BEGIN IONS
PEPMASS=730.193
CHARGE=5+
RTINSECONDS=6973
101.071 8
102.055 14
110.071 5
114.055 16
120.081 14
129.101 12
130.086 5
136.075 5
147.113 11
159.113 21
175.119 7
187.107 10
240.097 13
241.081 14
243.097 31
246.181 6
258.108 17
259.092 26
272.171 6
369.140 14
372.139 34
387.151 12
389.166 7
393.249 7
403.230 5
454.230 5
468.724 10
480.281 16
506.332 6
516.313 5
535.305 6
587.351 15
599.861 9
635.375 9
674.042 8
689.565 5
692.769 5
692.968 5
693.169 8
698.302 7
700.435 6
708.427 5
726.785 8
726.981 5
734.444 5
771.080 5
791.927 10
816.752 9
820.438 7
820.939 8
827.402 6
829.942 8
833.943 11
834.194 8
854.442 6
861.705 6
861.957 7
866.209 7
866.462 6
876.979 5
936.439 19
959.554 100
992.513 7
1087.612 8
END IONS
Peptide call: SVQGQLKDTQLHLDDALRGQEDLKEQLAIVER via the M+1 peak
Probability: 90%
Lower-ranked matches: none close
PTMs: none | Formula: C155H261N47O54 | Theoretical neutral mass: 3644.9122 Da | Matched intensity: 19% | Cleavages seen: 9 of 31 | From protein: Myosin-3 (MYH3, P11055) | Residues: 1646-1677 | Taxon: Homo sapiens | Residues the ladder does not order: S1-V2, Q3-H12, L13-D22, K24-Q26, V30-E31
Labelled peaks: Q immonium = 101.071 | E immonium = 102.055 | H immonium = 110.071 | a2 = 159.113 | y1 = 175.119 | b2 = 187.107 | y3 = 403.230 | y4 = 516.313 | y5 = 587.351 | y10^2 = 599.861 | y30^5 = 692.769 | y30^5 isotope = 692.968 | y30^5 2nd isotope = 693.169 | y6 = 700.435 | y20^3 = 771.080 | b23^3 = 854.442

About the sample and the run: Taxon: Homo sapiens. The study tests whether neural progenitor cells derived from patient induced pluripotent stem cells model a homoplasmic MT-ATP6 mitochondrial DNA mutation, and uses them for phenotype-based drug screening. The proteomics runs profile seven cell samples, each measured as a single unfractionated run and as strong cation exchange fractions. Enzymatic digestion was performed using trypsin. Fragmentation: HCD.